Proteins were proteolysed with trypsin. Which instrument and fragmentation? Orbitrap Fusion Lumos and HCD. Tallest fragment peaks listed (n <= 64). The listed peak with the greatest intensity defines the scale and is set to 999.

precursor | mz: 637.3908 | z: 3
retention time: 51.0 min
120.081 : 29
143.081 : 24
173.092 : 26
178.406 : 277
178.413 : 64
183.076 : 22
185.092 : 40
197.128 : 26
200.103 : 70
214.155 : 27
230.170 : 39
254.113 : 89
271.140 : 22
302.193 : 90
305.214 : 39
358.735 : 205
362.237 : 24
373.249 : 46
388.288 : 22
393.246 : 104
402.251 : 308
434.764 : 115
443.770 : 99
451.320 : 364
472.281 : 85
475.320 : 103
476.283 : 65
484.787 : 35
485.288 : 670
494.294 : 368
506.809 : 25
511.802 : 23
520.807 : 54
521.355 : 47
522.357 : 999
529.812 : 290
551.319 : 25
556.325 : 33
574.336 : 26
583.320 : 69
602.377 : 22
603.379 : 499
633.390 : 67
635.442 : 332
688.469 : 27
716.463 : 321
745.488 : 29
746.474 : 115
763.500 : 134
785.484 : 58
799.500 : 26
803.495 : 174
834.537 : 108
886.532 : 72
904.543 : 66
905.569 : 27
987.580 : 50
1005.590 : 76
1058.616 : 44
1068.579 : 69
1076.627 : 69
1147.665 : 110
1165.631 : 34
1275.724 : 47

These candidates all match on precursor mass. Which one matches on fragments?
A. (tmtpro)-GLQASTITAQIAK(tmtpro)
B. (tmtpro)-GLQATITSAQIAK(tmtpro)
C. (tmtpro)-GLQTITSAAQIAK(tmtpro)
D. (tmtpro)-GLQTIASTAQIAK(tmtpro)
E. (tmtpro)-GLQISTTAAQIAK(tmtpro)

(E)

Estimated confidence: 0.99
Fragment matches: {"int AA": 143.081, "int TA": 173.092, "int AQ": 200.103, "int AAQ": 271.140, "intact tag": 305.214, "b1": 362.237, "y1": 451.320, "b2": 475.320, "y2": 522.357, "b3": 603.379, "y3": 635.442, "a4": 688.469, "b4": 716.463, "y4-H2O": 745.488, "y4-NH3": 746.474, "y4": 763.500, "b5-H2O": 785.484, "b5": 803.495, "y5": 834.537, "b6-H2O": 886.532, "b6": 904.543, "y6": 905.569, "b7-H2O": 987.580, "b7": 1005.590, "b8-H2O": 1058.616, "b8": 1076.627, "b9": 1147.665, "b10": 1275.724}